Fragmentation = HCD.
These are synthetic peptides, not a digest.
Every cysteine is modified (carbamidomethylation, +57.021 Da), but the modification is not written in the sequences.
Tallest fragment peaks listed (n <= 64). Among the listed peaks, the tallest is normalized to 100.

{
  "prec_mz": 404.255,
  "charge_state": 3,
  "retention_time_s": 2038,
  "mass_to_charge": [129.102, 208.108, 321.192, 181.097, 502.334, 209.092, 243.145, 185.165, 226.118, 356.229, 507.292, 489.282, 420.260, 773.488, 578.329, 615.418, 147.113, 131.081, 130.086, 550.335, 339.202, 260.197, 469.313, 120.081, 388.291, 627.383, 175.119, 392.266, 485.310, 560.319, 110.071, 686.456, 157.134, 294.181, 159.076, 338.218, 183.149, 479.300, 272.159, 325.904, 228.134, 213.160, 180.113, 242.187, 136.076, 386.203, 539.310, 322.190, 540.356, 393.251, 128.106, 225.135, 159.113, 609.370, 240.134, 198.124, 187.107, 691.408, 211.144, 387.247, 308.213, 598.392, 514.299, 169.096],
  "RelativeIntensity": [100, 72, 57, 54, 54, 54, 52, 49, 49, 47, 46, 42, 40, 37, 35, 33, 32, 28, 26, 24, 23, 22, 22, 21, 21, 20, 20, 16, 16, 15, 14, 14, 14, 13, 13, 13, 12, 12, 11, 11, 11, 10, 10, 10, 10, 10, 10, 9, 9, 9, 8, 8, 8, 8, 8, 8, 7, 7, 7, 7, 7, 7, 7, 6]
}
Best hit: QPLVSALNKIK (confident, 99%)
PTMs: none
Molecular formula: C55H99N15O15
Monoisotopic mass: 1209.7445 Da
Matched intensity: 74%
Bonds covered: 9 of 10
Annotated peaks: 129.102 is y1-H2O+; 130.086 is y1-NH3+; 131.081 is int SA-CO; 147.113 is y1+; 159.076 is int SA; 159.113 is int VS-CO; 169.096 is int VS-H2O; 183.149 is int PL-CO; 185.165 is int LV-CO; 187.107 is int VS; 198.124 is a2+; 208.108 is b2-H2O+; 209.092 is b2-NH3+; 211.144 is int PL; 213.160 is int LV; 226.118 is b2+; 228.134 is int LN; 242.187 is y2-H2O+; 243.145 is int NK; 260.197 is y2+; 272.159 is int SAL; 308.213 is y5++; 321.192 is b3-H2O+; 339.202 is b3+; 356.229 is int LNK; 386.203 is int SALN; 387.247 is y7++; 388.291 is y3+; 420.260 is b4-H2O+; 469.313 is int LNKI; 485.310 is y4-NH3+; 502.334 is y4+; 507.292 is b5-H2O+; 578.329 is b6-H2O+; 598.392 is y5-NH3+; 615.418 is y5+; 686.456 is y6+; 691.408 is b7-H2O+; 773.488 is y7+